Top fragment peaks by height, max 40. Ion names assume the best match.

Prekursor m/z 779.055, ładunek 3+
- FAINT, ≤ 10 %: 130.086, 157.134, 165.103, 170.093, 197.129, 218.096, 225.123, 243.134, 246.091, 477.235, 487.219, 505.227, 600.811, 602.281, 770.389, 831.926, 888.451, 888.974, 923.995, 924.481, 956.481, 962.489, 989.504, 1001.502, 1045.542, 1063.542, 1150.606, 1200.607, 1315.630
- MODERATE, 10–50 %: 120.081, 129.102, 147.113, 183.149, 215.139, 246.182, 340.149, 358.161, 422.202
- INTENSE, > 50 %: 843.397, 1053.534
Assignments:
y1 +K 147.113
y8 962.489
y9 +T 1063.542
y15(2+) 831.926
y17(2+) +AI 923.995
y19(2+) +DQ 1045.542
b2 +NM 246.091
y1-18 129.102
y1-17 130.086
b18-17(2+) 956.481
a2 218.096
Likeliest peptide: NMDQAISEALAKTPGVC[Propionamide]KMEK, doubtful, 35%
Observed mass: 2334.143 Da

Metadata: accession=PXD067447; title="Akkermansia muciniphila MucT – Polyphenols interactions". The sample was taken from Akkermansia muciniphila ATCC BAA-835. The sample: strain: MucT (ATCC BAA-835); material: cells; medium: basal medium; treatment: vehicle control; time: 21 h. The protease here was trypsin. MS instrument: Orbitrap Exploris 480 | fragmentation: HCD.